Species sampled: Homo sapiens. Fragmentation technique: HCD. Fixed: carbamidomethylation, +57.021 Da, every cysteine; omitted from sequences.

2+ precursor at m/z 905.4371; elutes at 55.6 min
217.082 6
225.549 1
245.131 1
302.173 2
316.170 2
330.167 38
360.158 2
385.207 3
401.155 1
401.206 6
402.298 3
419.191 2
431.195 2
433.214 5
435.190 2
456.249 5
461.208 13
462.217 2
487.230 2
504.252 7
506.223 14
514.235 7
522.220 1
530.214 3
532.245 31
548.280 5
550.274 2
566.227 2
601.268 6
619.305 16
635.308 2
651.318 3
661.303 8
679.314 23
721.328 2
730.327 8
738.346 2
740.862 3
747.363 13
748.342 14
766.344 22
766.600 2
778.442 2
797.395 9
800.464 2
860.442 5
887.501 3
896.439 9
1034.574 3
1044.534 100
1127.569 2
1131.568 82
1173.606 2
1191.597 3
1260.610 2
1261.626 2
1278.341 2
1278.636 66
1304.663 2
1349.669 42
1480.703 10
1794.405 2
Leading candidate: TDLMAFSPSLQLSRED (very high)
Elemental formula: C77H124N20O28S; Monoisotopic mass: 1808.8615 Da; Source protein: Protocadherin alpha-12 (PCDHA12, Q9UN75)
Annotation: 1044.534 [y9], 1131.568 [y10], 1278.636 [y11], 1349.669 [y12], 330.167 [b3], 532.245 [b5], 679.314 [b6], 766.344 [b7], 619.305 [y5], 748.342 [b7-H2O], 506.223 [y4], 747.363 [y6], 461.208 [b4], 1480.703 [y13], 896.439 [precursor-H2O++], 797.395 [y14++], 661.303 [b6-H2O], 514.235 [b5-H2O], 504.252 [a5], 217.082 [b2], 433.214 [a4], 860.442 [y7], 651.318 [a6], 740.862 [y13++], 385.207 [int(SPSL)], 431.195 [int(DLMA)], 1304.663 [b12], 419.191 [y3], 738.346 [a7], 302.173 [a3], 1260.610 [y11-H2O], 316.170 [int(LMA)], 360.158 [int(DLM)], 245.131 [int(LM)]